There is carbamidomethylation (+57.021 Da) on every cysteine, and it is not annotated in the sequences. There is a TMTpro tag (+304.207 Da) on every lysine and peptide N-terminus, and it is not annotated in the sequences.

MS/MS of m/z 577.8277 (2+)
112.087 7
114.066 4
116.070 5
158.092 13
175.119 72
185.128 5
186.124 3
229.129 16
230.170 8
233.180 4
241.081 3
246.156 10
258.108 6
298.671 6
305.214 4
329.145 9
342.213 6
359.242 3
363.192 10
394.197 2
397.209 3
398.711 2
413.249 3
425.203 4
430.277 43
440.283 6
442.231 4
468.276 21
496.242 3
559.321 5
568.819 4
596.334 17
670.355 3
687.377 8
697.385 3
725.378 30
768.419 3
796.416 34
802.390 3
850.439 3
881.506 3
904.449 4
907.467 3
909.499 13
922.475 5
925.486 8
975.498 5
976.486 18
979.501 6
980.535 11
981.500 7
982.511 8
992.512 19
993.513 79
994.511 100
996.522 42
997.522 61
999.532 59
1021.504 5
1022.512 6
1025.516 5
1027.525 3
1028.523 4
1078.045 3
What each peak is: [(175.119, "y1 +R"), (246.156, "y2 +A"), (359.242, "y3 +L"), (430.277, "y4 +A"), (559.321, "y5 +E"), (687.377, "y6 +Q"), (468.276, "b1 +Y"), (596.334, "b2 +Q"), (725.378, "b3 +E"), (796.416, "b4 +A"), (909.499, "b5 +L"), (980.535, "b6 +A"), (158.092, "y1-17"), (229.129, "y2-17"), (342.213, "y3-17"), (413.249, "y4-17"), (670.355, "y6-17"), (440.283, "a1"), (697.385, "a3"), (768.419, "a4"), (881.506, "a5"), (568.819, "parent-18^2"), (329.145, "QEA internal"), (442.231, "QEAL internal"), (112.087, "imm(R-17)"), (305.214, "tag ion")]
Best match: YQEALAR (confidence 0.99)
Calculated monoisotopic mass: 1153.6416 Da; Backbone bonds with an ion: 6 of 6; Protein match: Glial fibrillary acidic protein (GFAP, P14136); Protein positions: 324-330; Taxon: Homo sapiens; Order taken from the database: none

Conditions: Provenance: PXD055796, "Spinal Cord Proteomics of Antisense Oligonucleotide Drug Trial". The sample was sourced from Homo sapiens. Sample conditions: run type: fraction series; material: spinal cord tissue; extract: high-pH reversed-phase peptide fraction; fraction: 60. For digestion, trypsin was used. Note that the data were acquired on Orbitrap Astral with HCD fragmentation.